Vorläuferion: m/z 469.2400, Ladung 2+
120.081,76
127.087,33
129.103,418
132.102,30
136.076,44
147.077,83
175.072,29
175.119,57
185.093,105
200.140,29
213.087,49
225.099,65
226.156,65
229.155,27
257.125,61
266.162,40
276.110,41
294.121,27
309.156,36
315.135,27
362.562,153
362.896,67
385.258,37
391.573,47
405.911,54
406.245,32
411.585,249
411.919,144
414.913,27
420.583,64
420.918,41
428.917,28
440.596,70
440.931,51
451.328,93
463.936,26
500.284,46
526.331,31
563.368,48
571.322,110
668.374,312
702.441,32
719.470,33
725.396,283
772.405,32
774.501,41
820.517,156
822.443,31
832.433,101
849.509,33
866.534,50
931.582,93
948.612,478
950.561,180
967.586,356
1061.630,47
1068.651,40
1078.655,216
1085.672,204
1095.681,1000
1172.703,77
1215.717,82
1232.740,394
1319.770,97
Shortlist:
1) DPGEGRPPI [0.90]
Theoretical neutral mass: 936.4665 Da
Mass error: -1.1 ppm
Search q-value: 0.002
Protein's organism: Homo sapiens
Peaks accounted for: y(1) +I = 132.102; y(2) +P = 229.155; y(6) = 668.374; y(7) +G = 725.396; y(8) +P = 822.443; b(2) +DP = 213.087; a(2) = 185.093

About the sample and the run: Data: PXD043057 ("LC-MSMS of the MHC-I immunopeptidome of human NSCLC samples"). Origin (species): Homo sapiens. The sample: material: lung tumor tissue; clinical group: non-small cell lung carcinoma; extract: MHC class I immunoprecipitation (W6/32), eluted peptides. The peptides were measured without protease digestion. The spectra were recorded on orbitrap.